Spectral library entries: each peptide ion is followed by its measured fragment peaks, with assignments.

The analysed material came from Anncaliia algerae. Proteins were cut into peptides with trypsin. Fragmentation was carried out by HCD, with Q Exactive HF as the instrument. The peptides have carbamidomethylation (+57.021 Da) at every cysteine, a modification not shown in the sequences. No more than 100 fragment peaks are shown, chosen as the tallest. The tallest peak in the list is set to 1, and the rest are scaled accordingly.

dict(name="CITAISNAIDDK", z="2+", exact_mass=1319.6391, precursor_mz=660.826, productMz=np.array([246.127,1047.524,200.103,762.360,129.102,274.121,201.123,120.081,136.076,133.043,147.113,216.285,876.450,377.167,130.086,375.171,155.120,1029.029,850.422,446.208,1224.643,239.207,357.160,428.192,113.735,576.216,197.128,132.874]), int=np.array([1.000,0.280,0.245,0.245,0.241,0.174,0.133,0.115,0.106,0.105,0.102,0.098,0.088,0.082,0.079,0.077,0.071,0.067,0.064,0.064,0.063,0.062,0.062,0.062,0.060,0.060,0.055,0.048]), assignment=["a2","y10","","y7","y1-H2O","b2","int(IS)","","","a1","y1","","","y3","y1-NH3","b3","","","","b4","","","b3-H2O","b4-H2O","","","",""])
Assignment confidence: 99%

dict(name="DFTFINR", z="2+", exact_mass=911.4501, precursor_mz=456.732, productMz=np.array([235.107,120.081,650.362,549.313,402.245,175.121,426.694,263.102,289.164,426.191,346.140,158.778,221.130,127.720,449.166,176.834,107.607,146.657,110.154,115.636]), int=np.array([1.000,0.682,0.430,0.394,0.283,0.225,0.221,0.181,0.156,0.141,0.127,0.125,0.123,0.122,0.119,0.107,0.099,0.097,0.097,0.095]), assignment=["a2","imm F","y5","y4","y3","y1","","b2","y2","","b3-H2O","","","","","","","","",""])
Assignment confidence: 99%